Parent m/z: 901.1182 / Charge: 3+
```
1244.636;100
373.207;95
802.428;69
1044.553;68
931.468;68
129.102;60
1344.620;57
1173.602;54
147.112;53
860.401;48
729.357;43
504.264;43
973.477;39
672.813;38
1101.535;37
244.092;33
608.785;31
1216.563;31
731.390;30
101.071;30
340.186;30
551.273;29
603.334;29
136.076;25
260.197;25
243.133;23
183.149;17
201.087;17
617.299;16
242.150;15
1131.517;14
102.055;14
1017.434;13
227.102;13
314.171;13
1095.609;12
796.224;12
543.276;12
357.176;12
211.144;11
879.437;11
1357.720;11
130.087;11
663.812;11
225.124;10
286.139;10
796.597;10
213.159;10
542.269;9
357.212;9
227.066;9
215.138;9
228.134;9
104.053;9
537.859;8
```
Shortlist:
1) KLDGETTDLQDQIAELQ[Deamidated]AQVDELK - 0.99
Chemical formula: C114H189N29O46
Calculated monoisotopic mass: 2700.3342 Da
Intensity explained: 81%
Bond coverage: 17 of 23
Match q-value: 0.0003
Organism: Mus musculus
Annotation:
1244.64  y(11)
802.43  y(7)
1044.55  y(9)
931.47  y(8)
129.10  y(1)-H2O
1344.62  b(12)
1173.60  y(10)
147.11  y(1)
860.40  b(8)
729.36  b(13)^2
504.26  y(4)
973.48  b(9)
672.81  b(12)^2
1101.54  b(10)
244.09  internal-QD
608.79  b(11)^2
1216.56  b(11)
731.39  y(6)
101.07  imm(Q)
340.19  b(3)-NH3
551.27  b(10)^2
603.33  y(5)
260.20  y(2)
243.13  internal-EL
201.09  internal-AE
242.15  internal-LQ
102.06  imm(E)
314.17  internal-IAE
543.28  b(5)
357.18  internal-DLQ
1357.72  y(12)
130.09  y(1)-NH3
663.81  b(12)-H2O^2
225.12  internal-EL-H2O
286.14  internal-LDG
542.27  b(10)-H2O^2
357.21  b(3)
215.14  internal-EL-CO
228.13  internal-QV

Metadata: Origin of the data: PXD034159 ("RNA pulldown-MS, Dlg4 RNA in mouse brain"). The sample was prepared from Mus musculus. Experimental condition: material: brain lysate; extract: RNA pulldown eluate (biotin elution). Proteolysis: trypsin. For these measurements the instrument was Q Exactive HF.